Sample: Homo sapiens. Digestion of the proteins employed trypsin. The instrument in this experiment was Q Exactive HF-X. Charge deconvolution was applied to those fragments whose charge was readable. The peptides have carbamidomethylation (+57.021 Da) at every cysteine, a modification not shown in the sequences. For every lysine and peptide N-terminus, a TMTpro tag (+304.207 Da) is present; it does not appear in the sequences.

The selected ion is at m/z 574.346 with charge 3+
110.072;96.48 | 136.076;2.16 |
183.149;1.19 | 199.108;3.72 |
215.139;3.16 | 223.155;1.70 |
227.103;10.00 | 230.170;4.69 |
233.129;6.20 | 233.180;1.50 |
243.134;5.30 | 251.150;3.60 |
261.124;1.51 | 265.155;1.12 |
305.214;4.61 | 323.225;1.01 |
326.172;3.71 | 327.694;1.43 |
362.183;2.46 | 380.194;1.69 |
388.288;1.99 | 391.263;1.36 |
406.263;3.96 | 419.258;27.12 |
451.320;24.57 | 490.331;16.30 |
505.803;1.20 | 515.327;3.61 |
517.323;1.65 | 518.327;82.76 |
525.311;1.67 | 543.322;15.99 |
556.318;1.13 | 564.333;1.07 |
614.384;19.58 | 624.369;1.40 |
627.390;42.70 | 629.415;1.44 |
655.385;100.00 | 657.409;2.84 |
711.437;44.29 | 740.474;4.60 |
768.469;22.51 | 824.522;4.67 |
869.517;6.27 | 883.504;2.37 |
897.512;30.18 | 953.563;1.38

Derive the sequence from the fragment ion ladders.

A precursor at m/z 574.346 with charge 3+ means a neutral mass of 1720.016 Da.

y series, read from the C-terminus, beginning at water plus a proton (19.018):
y1 451.320: +432.302 = K(+304.21)
y2 614.384: +163.064 = Y
y3 711.437: +97.053 = P
y4 824.522: +113.085 = L/I
y5 953.563: +129.041 = E
Going from the last y ion to the whole peptide (MH+): 767.46 = a gap that this step does not resolve

b series, N-terminal end first, starting from the mass of a proton (1.007):
b1 419.258: +418.251 = N with the terminal +304.21
b2 518.327: +99.069 = V
b3 655.385: +137.058 = H
b4 768.469: +113.084 = L/I
b5 897.512: +129.043 = E

This spectrum was matched to NVHLELPYK, which has a computed mass of 1720.017 Da. The ladders do not distinguish L from I.

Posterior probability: 99%
Assigned peaks: 110.072 (Imm-H); 136.076 (Imm-Y); 215.139 (internal LE-CO); 223.155 (internal HL-CO); 233.129 (internal PY-CO); 243.134 (internal LE); 251.150 (internal HL); 261.124 (internal PY); 305.214 (intact tag); 362.183 (internal HLE-H2O); 380.194 (internal HLE); 391.263 (a1+); 419.258 (b1+); 451.320 (y1+); 490.331 (a2+); 505.803 (b6++); 518.327 (b2+); 525.311 (y6-NH3++); 614.384 (y2+); 627.390 (a3+); 655.385 (b3+); 711.437 (y3+); 740.474 (a4+); 768.469 (b4+); 824.522 (y4+); 869.517 (a5+); 897.512 (b5+); 953.563 (y5+)